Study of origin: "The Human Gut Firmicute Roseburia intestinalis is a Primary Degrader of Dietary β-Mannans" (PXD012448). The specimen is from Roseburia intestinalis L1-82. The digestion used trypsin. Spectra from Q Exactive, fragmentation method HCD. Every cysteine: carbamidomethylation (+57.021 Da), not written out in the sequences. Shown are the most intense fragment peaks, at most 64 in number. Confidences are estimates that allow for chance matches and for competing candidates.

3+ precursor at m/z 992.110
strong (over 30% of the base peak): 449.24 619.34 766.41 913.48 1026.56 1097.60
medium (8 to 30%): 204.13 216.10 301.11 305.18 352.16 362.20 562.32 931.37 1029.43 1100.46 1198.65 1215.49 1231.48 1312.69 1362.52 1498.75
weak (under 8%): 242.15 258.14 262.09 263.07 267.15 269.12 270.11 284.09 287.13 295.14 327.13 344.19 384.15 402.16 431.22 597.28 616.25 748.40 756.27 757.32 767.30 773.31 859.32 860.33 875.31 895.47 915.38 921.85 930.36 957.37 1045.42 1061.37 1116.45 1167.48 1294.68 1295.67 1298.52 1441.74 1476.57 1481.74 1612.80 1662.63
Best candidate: GIASM[+15.9949]HCSANADMNGENTAIFFGLSGTGK
Est. probability: 50%
Other possibilities: GIASMHCSANADM[+15.9949]NGENTAIFFGLSGTGK (prob. 50%)
The fragments leave the site open.
Protein: Phosphoenolpyruvate carboxykinase (ATP) (pckA, C7GDF5)
Residues: 220-248
Measured neutral mass: 2973.308 Da
Annotation (first sequence): y2 (204.13), int(NT) (216.10), b3 (242.15), int(GLS) (258.14), int(FF-CO) (267.15), int(NTA-H2O) (269.12), int(NTA) (287.13), int(FF) (295.14), int(NAD) (301.11), y3 (305.18), y4-H2O (344.19), int(FFG) (352.16), y4 (362.20), int(GENT) (402.16), y5-H2O (431.22), y5 (449.24), y6 (562.32), b12^2+ (616.25), y7 (619.34), y8-H2O (748.40), y8 (766.41), b15^2+ (767.30), b7 (773.31), b8 (860.33), y9-H2O (895.47), y9 (913.48), b18-H2O^2+ (930.36), y10 (1026.56), b10 (1045.42), y11 (1097.60), b11 (1116.45), b12-CH4SO (1167.48), y12 (1198.65), b12 (1231.48), y13-H2O (1294.68), y13-NH3 (1295.67), b13-CH4SO (1298.52), y13 (1312.69), b13 (1362.52), y14 (1441.74), b14 (1476.57), y15-NH3 (1481.74), y15 (1498.75), y16 (1612.80), b16 (1662.63)